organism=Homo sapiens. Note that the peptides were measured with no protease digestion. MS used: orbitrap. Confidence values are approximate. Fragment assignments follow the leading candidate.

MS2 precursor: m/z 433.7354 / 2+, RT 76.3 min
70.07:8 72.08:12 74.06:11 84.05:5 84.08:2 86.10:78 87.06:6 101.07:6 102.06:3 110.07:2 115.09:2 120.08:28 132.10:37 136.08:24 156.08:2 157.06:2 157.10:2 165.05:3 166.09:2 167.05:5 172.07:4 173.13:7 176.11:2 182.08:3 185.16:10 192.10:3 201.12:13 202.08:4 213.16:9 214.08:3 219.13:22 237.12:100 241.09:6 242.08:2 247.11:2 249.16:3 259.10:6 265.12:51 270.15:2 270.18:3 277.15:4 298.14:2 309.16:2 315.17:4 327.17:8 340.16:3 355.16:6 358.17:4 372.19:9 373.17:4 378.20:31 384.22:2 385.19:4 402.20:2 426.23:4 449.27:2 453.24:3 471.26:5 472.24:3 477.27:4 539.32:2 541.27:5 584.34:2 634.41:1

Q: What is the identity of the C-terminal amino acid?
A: L/I = leucine or isoleucine.

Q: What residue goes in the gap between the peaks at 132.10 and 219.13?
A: The step is 87.03; serine (S) has residue mass 87.03 and matches it.

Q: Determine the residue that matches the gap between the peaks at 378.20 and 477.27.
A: The gap comes to 99.07. The residue that fits is valine (V), residue mass 99.07.

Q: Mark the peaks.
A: 132.10 is y1 | 219.13 is y2 | 265.12 is b2 | 378.20 is b3 | 477.27 is b4 | 201.12 is y2-18 | 315.17 is y3-18 | 372.19 is y4-18 | 373.17 is y4-17 | 471.26 is y5-18 | 472.24 is y5-17 | 584.34 is y6-18 | 247.11 is b2-18 | 74.06 is a1 | 237.12 is a2 | 449.27 is a4 | 157.10 is internal VG | 172.07 is internal GN | 185.16 is internal LV-28 | 202.08 is internal NS | 213.16 is internal LV | 241.09 is internal GNS-18 | 249.16 is internal YL-28 | 259.10 is internal GNS | 270.18 is internal LVG | 277.15 is internal YL | 358.17 is internal VGNS | 72.08 is imm V | 86.10 is imm L/I | 87.06 is imm N | 136.08 is imm Y

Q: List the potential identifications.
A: TYLVGNSL
Posterior probability: 0.99

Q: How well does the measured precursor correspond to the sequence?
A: Referenced to the computed m/z of 433.7345, the error is +2.0 ppm.

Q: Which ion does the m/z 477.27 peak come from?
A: The peak at m/z 477.27 is assigned to b4, which represents the first 4 residues (TYLV), charge 1+.

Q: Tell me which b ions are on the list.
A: b2, b3 and b4.

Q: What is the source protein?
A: Bifunctional glutamate/proline--tRNA ligase (EPRS1, P07814), residues 110 to 117.